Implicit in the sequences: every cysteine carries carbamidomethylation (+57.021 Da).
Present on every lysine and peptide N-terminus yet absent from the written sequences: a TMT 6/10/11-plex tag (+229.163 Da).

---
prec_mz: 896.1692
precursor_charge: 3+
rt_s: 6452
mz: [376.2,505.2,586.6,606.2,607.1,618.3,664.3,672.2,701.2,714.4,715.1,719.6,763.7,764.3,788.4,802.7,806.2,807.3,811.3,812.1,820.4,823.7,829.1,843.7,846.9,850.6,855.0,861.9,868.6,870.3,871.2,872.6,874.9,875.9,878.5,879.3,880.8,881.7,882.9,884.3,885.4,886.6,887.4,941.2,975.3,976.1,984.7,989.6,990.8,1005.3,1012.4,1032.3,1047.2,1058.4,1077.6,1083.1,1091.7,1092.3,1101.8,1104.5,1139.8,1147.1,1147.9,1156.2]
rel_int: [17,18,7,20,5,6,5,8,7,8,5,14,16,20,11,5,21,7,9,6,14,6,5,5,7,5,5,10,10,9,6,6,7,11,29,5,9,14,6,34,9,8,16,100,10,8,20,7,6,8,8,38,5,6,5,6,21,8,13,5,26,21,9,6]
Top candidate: LQEEEAELQQVLQLSLTEK (confidence 90%)
Modifications: only the fixed ones | Mass error: +0.6 ppm | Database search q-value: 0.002 | Source protein: Ankyrin repeat domain-containing protein 13A (Ankrd13a, Q80UP5) | Observed mass: 2685.486 Da
Labelled peaks: 376.2: y1; 505.2: y2; 606.2: y3; 607.1: y3 iso1; 714.4: b10++; 719.6: y4; 764.3: b11++; 788.4: y5-H2O; 806.2: y5 or y12-H2O++; 820.4: b12++; 884.3: b13++; 941.2: b14++; 984.7: b15++; 1032.3: b16-H2O++; 1058.4: b7; 1091.7: b17++; 1147.1: b18-H2O++; 1156.2: b18++

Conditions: Species of origin: Mus musculus. Proteins were cut into peptides with trypsin. The peptide ions were fragmented by CID. Fragment masses are of low resolution, good to about 0.5 m/z.